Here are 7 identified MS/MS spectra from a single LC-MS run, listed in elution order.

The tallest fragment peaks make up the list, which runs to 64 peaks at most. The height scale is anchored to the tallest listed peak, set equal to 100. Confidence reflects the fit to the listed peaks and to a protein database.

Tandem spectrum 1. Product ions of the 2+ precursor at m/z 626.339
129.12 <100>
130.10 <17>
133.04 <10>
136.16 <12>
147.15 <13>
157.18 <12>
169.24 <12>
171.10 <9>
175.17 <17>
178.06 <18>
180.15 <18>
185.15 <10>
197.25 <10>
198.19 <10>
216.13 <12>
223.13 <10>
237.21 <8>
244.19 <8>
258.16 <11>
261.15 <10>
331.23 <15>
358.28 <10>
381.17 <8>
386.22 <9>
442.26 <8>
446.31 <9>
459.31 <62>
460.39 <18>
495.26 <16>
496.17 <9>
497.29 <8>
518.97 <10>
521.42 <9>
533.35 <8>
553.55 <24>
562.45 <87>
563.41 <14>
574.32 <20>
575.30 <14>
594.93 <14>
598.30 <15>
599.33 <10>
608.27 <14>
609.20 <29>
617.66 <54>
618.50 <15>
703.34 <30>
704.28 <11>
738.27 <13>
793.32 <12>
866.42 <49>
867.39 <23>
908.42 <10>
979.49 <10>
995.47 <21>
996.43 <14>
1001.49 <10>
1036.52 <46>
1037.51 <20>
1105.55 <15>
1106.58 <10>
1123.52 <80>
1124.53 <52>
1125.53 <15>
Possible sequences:
  KSGLYEDGVRK (0.99)
Bond coverage: 8 of 10 | Precursor neutral mass: 1250.663 Da
Identified fragments: [(129.12, "y1-H2O"), (136.16, "imm(Y)"), (147.15, "y1"), (216.13, "b2"), (358.28, "a4"), (386.22, "b4"), (442.26, "y4-NH3"), (459.31, "y4"), (460.39, "y4 13C"), (518.97, "y9^2"), (562.45, "y10^2"), (574.32, "y5"), (617.66, "parent-H2O^2"), (703.34, "y6"), (704.28, "y6 13C"), (793.32, "b7"), (866.42, "y7"), (867.39, "y7 13C"), (979.49, "y8"), (1036.52, "y9"), (1037.51, "y9 13C"), (1105.55, "b10"), (1123.52, "y10"), (1124.53, "y10 13C")]

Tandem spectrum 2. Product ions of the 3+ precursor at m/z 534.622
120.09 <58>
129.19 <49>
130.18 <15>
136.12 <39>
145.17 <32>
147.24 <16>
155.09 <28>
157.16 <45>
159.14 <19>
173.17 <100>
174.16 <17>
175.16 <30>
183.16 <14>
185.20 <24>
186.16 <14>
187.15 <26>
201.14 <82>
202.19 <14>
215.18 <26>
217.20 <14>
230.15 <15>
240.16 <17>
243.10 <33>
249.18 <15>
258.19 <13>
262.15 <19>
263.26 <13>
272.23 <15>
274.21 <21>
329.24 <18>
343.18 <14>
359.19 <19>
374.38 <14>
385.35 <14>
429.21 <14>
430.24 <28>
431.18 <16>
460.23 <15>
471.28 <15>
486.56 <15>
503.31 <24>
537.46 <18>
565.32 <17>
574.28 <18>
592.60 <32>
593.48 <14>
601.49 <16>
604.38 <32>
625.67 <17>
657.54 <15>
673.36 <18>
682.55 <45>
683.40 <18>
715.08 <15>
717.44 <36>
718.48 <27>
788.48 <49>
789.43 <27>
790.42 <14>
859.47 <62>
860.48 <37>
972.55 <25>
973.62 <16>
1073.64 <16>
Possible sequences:
  AEAEQTLAALTEKAR (0.99)
Bond coverage: 12 of 14 | Precursor neutral mass: 1600.844 Da
Identified fragments: [(157.16, "y1-H2O"), (173.17, "a2"), (175.16, "y1"), (183.16, "b2-H2O"), (201.14, "b2"), (272.23, "b3"), (374.38, "y3"), (430.24, "y8^2"), (503.31, "y4"), (537.46, "y10^2"), (601.49, "y11^2"), (604.38, "y5"), (717.44, "y6"), (788.48, "y7"), (789.43, "y7 13C"), (859.47, "y8"), (860.48, "y8 13C"), (972.55, "y9"), (973.62, "y9 13C"), (1073.64, "y10")]

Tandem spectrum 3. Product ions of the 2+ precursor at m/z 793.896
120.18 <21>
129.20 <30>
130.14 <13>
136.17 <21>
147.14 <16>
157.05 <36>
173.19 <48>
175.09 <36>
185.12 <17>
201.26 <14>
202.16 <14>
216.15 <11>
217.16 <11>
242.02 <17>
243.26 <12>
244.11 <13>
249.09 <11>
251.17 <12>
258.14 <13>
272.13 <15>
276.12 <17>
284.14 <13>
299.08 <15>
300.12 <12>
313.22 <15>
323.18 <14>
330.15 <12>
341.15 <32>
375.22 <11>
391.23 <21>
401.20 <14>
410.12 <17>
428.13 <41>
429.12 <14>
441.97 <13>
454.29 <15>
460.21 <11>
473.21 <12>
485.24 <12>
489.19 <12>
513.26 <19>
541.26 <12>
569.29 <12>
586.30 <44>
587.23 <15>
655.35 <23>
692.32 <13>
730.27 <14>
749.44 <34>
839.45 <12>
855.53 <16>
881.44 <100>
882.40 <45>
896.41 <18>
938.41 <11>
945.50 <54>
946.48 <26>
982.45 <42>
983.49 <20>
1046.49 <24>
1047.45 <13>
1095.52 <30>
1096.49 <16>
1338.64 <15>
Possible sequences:
  SPGGEITPEGLM[Oxidation]AVGR (0.90)
Bond coverage: 7 of 15 | Precursor neutral mass: 1585.777 Da
Identified fragments: [(157.05, "a2"), (175.09, "y1"), (185.12, "b2"), (242.02, "b3"), (299.08, "b4"), (313.22, "y3-H2O"), (410.12, "b5-H2O"), (428.13, "b5"), (429.12, "b5 13C"), (473.21, "y9^2"), (513.26, "a6"), (541.26, "b6"), (945.50, "y9"), (946.48, "y9 13C"), (1046.49, "y10"), (1047.45, "y10 13C")]

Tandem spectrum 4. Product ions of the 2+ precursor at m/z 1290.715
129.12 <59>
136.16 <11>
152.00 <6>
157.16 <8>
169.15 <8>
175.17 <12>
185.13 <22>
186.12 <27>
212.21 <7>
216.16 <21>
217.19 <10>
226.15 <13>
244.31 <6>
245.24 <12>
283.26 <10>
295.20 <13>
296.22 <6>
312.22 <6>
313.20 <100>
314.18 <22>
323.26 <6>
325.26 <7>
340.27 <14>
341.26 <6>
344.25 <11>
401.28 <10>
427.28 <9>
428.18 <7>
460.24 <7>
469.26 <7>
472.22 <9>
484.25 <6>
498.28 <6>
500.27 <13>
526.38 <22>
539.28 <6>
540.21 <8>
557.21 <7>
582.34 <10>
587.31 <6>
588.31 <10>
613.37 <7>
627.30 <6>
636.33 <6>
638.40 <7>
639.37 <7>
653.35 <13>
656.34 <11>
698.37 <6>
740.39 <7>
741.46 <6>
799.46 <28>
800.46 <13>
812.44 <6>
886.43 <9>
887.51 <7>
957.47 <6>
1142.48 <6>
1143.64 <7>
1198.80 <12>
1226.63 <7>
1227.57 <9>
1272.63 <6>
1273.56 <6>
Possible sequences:
  GQPSKPFVGVLSAGINAASPNKELAK (0.90)
Bond coverage: 9 of 25 | Precursor neutral mass: 2579.415 Da
Identified fragments: [(129.12, "y1-H2O"), (169.15, "b2-NH3"), (186.12, "b2"), (283.26, "b3"), (313.20, "y3-H2O"), (460.24, "y4"), (498.28, "b5"), (588.31, "y5"), (799.46, "y7"), (800.46, "y7 13C"), (886.43, "y8"), (957.47, "y9"), (1142.48, "y11")]

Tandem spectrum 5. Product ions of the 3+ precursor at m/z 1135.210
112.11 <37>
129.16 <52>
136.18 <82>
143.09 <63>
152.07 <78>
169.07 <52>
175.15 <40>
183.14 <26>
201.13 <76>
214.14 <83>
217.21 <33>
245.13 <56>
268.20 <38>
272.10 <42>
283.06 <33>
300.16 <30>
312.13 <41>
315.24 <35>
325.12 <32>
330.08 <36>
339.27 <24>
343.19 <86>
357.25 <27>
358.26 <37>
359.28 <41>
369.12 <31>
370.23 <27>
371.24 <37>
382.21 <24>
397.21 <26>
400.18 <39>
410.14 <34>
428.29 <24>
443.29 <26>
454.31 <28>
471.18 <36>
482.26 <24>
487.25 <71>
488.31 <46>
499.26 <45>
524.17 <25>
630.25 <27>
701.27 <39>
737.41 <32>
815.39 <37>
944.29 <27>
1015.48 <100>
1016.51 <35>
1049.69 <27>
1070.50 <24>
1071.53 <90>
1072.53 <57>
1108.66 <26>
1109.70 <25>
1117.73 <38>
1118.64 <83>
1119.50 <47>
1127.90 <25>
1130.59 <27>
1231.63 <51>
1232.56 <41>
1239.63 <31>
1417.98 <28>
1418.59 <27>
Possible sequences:
  AAAEVGAPFIEIHTGC[Carbamidomethyl]YADAKTDAEQAQELAR (0.90)
Bond coverage: 13 of 31 | Precursor neutral mass: 3402.608 Da
Identified fragments: [(136.18, "imm(Y)"), (143.09, "b2"), (175.15, "y1"), (214.14, "b3"), (325.12, "b4-H2O"), (343.19, "b4"), (359.28, "y3"), (482.26, "b6-NH3"), (488.31, "y4"), (499.26, "b6"), (815.39, "y7"), (1015.48, "y9"), (1016.51, "y9 13C"), (1049.69, "y19^2"), (1130.59, "y10"), (1231.63, "y11"), (1232.56, "y11 13C"), (1417.98, "y25^2")]

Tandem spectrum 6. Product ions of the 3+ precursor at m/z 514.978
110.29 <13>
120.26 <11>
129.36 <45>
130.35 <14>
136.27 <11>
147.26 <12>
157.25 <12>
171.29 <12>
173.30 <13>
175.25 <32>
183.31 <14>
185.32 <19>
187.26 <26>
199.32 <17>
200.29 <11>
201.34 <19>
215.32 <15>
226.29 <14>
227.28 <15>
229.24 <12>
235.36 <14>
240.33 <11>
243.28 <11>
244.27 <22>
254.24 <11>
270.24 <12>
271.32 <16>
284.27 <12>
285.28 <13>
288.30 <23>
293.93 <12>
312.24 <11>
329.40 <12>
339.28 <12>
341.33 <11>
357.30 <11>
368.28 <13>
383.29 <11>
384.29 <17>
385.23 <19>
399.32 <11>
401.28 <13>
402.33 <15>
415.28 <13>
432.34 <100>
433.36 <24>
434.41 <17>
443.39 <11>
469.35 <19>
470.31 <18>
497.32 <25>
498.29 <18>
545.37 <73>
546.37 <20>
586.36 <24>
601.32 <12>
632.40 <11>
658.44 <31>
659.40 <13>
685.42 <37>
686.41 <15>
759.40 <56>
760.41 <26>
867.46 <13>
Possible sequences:
  SEKLQVVTLLGSLR (0.99)
Bond coverage: 9 of 13 | Precursor neutral mass: 1541.912 Da
Identified fragments: [(173.30, "b3^2"), (175.25, "y1"), (270.24, "y2-H2O"), (288.30, "y2"), (293.93, "b5^2"), (357.30, "y3-H2O"), (415.28, "y4-NH3"), (432.34, "y4"), (433.36, "y4 13C"), (443.39, "b8^2 or y12^3"), (545.37, "y5"), (546.37, "y5 13C"), (586.36, "b5"), (658.44, "y6"), (659.40, "y6 13C"), (685.42, "b6"), (686.41, "b6 13C"), (759.40, "y7"), (760.41, "y7 13C")]

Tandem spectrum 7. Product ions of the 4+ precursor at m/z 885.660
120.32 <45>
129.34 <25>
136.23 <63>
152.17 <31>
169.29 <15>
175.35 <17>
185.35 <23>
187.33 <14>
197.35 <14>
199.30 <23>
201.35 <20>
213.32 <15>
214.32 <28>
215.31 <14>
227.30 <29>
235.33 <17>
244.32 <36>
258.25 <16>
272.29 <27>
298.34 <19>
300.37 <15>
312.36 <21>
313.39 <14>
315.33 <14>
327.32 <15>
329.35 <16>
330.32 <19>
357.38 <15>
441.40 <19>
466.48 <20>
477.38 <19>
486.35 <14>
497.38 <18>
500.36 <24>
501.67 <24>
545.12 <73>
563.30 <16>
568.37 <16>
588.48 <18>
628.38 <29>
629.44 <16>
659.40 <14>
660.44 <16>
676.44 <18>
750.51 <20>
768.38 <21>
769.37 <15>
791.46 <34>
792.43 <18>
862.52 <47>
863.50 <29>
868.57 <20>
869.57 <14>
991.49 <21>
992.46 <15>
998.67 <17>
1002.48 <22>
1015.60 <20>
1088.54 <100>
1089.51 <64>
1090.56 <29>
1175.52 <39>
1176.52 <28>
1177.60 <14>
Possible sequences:
  FM[Oxidation]SDASIYAFLSM[Oxidation]EQAIADAGLSPEAYQNNPR (0.90)
Bond coverage: 11 of 31 | Precursor neutral mass: 3538.611 Da
Identified fragments: [(120.32, "imm(F)"), (136.23, "imm(Y)"), (272.29, "y2"), (500.36, "y4"), (545.12, "y9^2"), (568.37, "b5"), (588.48, "y10^2"), (628.38, "y5"), (768.38, "b7"), (791.46, "y6"), (792.43, "y6 13C"), (862.52, "y7"), (863.50, "y7 13C"), (991.49, "y8"), (992.46, "y8 13C"), (1002.48, "b9"), (1088.54, "y9"), (1089.51, "y9 13C"), (1175.52, "y10"), (1176.52, "y10 13C")]

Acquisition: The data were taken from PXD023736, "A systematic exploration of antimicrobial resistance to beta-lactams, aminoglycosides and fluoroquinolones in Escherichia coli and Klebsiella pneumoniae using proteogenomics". organism=Escherichia coli. Sample details: material: cell pellet; medium: Mueller-Hinton II broth; time: overnight culture. Digest: trypsin. Instrument used: Orbitrap Fusion Lumos. Fragmentation used: HCD. Fragment tolerance: 0.5 m/z.